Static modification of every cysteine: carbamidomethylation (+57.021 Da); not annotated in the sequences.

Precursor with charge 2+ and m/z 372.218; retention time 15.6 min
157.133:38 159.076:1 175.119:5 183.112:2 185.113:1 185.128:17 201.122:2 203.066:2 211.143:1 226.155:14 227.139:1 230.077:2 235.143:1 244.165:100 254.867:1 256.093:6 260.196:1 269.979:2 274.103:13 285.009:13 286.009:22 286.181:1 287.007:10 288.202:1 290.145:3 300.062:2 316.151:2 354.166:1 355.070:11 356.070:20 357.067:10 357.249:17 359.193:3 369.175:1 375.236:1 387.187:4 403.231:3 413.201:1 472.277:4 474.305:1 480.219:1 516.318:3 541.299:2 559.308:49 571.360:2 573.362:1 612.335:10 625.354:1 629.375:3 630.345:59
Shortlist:
- LASDLPK (99%)
Mods: none
Monoisotopic mass: 742.4225 Da
Matched intensity: 73%
Bonds covered: 5 of 6
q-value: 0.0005
Order not shown by the fragments: P6-K7
Annotated peaks: 244.17 [y2] | 357.25 [y3] | 472.28 [y4] | 559.31 [y5] | 630.35 [y6] | 185.13 [b2] | 387.19 [b4] | 226.16 [y2-H2O] | 227.14 [y2-NH3] | 541.30 [y5-H2O] | 612.34 [y6-H2O] | 369.18 [b4-H2O] | 157.13 [a2] | 359.19 [a4] | 159.08 [AS internal] | 203.07 [SD internal] | 211.14 [LP internal] | 256.09 [ASD-H2O internal] | 274.10 [ASD internal] | 316.15 [SDL internal] | 413.20 [SDLP internal]

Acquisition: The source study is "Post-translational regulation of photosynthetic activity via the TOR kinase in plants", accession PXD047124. Sample species: Nicotiana benthamiana. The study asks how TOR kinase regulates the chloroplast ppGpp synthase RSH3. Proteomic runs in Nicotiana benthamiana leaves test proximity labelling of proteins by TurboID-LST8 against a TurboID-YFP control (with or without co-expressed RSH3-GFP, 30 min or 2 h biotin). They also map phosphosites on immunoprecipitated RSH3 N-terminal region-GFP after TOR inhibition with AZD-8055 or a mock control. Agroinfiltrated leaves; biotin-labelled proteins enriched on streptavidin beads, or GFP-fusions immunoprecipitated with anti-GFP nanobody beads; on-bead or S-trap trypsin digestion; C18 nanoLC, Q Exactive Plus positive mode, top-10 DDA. The sample: material: leaf; treatment: biotin labelling; time: 2 h; extract: streptavidin enrichment of biotinylated proteins. The protease used was trypsin. Fragmented by HCD.